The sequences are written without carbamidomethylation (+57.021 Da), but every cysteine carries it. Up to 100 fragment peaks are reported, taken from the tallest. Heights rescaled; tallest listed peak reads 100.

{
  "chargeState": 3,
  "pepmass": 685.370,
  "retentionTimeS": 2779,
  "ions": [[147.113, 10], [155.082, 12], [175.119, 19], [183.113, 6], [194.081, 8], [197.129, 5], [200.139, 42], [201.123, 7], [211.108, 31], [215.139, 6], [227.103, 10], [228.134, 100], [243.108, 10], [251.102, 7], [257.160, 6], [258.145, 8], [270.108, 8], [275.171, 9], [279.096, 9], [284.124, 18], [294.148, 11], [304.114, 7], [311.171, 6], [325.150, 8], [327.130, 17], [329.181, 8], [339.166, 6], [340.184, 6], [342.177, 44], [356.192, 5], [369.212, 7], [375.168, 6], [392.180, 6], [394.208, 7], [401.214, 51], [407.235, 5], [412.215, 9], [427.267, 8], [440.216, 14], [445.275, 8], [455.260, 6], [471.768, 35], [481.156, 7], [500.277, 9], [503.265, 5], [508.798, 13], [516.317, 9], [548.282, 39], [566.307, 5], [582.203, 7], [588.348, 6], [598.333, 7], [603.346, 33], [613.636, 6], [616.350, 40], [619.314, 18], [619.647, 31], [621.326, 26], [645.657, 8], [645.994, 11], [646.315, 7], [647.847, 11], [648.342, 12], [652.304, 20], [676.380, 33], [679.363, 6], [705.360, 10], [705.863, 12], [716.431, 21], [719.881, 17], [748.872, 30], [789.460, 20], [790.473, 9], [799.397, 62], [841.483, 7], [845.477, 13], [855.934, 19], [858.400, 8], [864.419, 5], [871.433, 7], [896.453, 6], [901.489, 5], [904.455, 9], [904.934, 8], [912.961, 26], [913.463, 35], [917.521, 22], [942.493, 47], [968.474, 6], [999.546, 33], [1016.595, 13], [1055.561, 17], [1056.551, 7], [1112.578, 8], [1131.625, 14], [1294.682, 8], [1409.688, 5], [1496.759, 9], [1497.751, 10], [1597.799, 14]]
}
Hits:
#1 KCTIIPGDGIGPEISAAVQK, 0.99
Intensity explained: 34%
Precursor neutral mass: 2053.088 Da
Order not shown by the fragments: K1-I4, P6-I10, A17-V18
Marked peaks: 147.113 (y1), 228.134 (int(GIG)), 257.160 (y2-18), 258.145 (y2-17), 270.108 (int(PGD)), 275.171 (y2), 284.124 (int(GPE)), 327.130 (int(PGDG)), 329.181 (int(SAAV)), 340.184 (int(PEI)), 375.168 (int(CTI)), 427.267 (y4-18), 440.216 (int(PGDGI)), 445.275 (y4), 471.768 (y9^2), 500.277 (y10^2), 503.265 (b4), 516.317 (y5), 548.282 (b11-17^2), 598.333 (b5-18), 603.346 (y6), 616.350 (b5), 679.363 (precursor-18^3), 716.431 (y7), 719.881 (y15^2), 845.477 (y8), 999.546 (y10), 1055.561 (b10), 1112.578 (b11)

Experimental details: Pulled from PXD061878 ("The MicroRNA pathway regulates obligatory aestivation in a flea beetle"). Organism(s): Psylliodes chrysocephalus. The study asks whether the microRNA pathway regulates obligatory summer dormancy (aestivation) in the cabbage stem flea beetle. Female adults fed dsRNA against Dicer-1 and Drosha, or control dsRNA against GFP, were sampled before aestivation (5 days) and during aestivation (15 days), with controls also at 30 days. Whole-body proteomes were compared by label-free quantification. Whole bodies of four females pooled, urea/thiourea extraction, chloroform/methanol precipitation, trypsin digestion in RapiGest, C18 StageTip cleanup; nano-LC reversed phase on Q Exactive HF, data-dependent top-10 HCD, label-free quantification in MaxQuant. Experimental condition: material: whole body, adult females (pool of 4). The proteins had been digested by trypsin. Fragmentation was carried out by HCD.